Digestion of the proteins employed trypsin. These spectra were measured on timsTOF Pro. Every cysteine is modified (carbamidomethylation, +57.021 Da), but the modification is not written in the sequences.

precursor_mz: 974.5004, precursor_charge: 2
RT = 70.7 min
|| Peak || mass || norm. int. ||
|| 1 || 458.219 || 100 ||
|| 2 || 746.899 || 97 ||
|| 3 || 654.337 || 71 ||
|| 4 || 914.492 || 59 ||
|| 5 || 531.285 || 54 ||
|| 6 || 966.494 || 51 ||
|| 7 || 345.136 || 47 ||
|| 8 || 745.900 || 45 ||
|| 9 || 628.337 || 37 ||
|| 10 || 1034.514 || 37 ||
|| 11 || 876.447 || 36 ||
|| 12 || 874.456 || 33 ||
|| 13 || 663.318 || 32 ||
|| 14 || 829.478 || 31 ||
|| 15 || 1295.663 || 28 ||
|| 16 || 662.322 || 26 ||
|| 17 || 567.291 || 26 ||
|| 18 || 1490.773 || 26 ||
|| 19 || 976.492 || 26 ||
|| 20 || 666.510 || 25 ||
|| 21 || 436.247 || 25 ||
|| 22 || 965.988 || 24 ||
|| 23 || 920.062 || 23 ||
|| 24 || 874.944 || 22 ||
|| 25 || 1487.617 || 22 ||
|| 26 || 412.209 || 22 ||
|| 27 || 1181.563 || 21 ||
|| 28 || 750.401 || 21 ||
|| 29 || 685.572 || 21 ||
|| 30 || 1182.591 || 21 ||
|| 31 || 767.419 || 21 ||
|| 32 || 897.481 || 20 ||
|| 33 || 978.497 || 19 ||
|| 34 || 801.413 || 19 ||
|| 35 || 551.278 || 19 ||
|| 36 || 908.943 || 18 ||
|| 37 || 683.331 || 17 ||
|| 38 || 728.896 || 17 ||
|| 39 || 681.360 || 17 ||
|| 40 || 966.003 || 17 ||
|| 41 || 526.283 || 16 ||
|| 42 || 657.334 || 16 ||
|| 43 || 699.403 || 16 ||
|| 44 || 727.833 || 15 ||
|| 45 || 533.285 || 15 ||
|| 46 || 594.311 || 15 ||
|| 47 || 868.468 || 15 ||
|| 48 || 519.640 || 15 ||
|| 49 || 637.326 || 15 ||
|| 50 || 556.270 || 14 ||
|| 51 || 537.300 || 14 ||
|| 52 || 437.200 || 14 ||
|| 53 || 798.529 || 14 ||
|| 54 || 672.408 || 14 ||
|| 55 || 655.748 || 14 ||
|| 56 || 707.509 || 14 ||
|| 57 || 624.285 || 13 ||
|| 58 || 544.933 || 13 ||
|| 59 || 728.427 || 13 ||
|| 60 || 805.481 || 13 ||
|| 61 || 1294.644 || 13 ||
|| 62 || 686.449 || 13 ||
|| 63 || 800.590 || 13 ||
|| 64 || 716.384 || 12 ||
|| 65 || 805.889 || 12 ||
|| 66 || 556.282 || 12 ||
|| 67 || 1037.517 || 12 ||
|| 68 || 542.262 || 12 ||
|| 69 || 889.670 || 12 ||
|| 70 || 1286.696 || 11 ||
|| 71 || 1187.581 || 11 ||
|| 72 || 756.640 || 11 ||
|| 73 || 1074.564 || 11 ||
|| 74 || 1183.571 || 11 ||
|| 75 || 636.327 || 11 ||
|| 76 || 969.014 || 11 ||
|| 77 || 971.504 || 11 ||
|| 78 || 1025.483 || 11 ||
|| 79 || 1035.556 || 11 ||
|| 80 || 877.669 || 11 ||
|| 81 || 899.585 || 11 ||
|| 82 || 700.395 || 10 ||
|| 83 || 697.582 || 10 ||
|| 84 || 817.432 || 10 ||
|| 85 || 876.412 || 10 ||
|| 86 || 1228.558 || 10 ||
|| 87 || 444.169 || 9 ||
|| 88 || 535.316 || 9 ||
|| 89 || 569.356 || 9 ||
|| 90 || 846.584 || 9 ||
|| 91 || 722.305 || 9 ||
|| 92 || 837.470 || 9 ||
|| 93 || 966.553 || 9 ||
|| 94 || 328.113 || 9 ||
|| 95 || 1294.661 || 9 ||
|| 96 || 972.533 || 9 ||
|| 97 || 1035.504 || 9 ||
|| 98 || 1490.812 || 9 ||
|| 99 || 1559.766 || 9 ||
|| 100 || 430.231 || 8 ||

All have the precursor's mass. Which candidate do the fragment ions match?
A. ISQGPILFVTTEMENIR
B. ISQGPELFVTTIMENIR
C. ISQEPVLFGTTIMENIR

C
How many b and y ions does each candidate match? 4 for A, 6 for B and 14 for C.

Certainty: near certain, 99%
Identified fragments:
| m/z | ion |
|---|---|
| 345.136 | int SQE |
| 458.219 | b4 |
| 531.285 | y4 |
| 636.327 | b6-H2O |
| 637.326 | b6-NH3 |
| 654.337 | b6 |
| 662.322 | y5 |
| 745.900 | y13++ |
| 750.401 | b7-NH3 |
| 767.419 | b7 |
| 801.413 | y14-H2O++ |
| 874.456 | y15++ |
| 876.447 | y7 |
| 897.481 | b8-NH3 |
| 908.943 | y16-H2O++ |
| 914.492 | b8 |
| 966.003 | parent-NH3++ |
| 971.504 | b9 |
| 1034.514 | y9 |
| 1181.563 | y10 |
| 1286.696 | b12 |
| 1294.661 | y11 |
| 1490.812 | y13 |